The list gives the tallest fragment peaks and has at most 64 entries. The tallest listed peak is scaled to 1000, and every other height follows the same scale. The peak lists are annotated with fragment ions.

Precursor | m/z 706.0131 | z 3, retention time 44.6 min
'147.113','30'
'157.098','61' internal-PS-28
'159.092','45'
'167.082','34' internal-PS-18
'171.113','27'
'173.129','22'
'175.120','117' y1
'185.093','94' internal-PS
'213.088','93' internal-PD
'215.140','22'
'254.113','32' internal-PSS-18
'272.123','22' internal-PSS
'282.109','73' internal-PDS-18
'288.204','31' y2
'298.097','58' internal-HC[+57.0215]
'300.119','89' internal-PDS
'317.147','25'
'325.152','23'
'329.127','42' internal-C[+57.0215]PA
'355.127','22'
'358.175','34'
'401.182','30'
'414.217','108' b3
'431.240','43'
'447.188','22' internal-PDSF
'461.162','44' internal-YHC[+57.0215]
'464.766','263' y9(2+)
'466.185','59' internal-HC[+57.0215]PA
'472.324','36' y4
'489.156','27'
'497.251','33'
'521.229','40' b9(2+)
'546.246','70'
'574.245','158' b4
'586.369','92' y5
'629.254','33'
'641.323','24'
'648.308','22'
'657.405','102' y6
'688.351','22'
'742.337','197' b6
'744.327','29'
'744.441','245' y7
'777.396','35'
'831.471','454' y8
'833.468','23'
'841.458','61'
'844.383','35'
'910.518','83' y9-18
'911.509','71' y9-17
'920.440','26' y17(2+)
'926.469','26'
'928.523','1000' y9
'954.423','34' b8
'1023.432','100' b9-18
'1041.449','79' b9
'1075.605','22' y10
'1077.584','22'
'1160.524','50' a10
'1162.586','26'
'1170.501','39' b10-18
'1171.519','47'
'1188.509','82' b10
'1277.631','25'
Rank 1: IYHC[+57.0215]PAPDSFPSSANALLR
Reliability: high, 99%
Runners-up: none
Mods: carbamidomethylation on C4; Elemental formula: C94H142N26O28S; Backbone bonds with an ion: 14 of 18; Taxon: Gibberella zeae; Measured neutral mass: 2115.017 Da

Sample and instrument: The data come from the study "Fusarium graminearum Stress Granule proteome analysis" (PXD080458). The origin of the sample is Fusarium graminearum. Experimental condition: extract: stress granule-enriched fraction. Protein digestion was performed with trypsin. Mass spectrometer: Q Exactive.